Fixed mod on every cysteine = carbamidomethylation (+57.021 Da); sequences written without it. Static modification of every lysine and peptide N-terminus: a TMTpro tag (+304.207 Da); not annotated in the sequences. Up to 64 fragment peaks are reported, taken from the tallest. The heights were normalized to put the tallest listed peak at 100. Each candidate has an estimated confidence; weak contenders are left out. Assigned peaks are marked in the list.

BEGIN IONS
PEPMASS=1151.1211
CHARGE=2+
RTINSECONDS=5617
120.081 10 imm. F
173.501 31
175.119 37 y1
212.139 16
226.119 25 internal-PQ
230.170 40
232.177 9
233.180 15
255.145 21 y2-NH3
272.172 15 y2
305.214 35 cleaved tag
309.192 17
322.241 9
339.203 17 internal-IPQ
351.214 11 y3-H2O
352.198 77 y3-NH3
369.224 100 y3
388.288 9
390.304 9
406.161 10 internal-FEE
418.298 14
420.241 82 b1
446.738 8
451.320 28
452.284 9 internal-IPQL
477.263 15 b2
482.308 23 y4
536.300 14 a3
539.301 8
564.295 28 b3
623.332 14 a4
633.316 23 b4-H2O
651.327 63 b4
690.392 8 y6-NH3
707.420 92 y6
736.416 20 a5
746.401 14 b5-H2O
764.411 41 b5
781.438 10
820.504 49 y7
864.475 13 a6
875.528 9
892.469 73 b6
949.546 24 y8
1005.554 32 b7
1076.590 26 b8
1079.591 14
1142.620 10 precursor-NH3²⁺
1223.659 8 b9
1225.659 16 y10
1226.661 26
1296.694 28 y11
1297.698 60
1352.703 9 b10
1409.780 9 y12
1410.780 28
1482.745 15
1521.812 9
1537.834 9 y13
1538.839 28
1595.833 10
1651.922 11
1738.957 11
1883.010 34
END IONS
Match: DGSSIQIAFEEIPQLPPR (almost certain)
Modified residues: only the fixed ones
Monoisotopic mass: 2300.2337 Da
Explained intensity: 70%
Bond coverage: 16 of 17
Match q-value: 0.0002
Source protein: C2CD2-like (C2cd2l, F7EUW3)
Residues: 117-134
Taxon: Rattus norvegicus
Precursor neutral mass: 2300.228 Da

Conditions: Sample: Rattus norvegicus. The protein sample was treated with trypsin for digestion. Mass spectrometer Orbitrap Fusion, fragmentation HCD.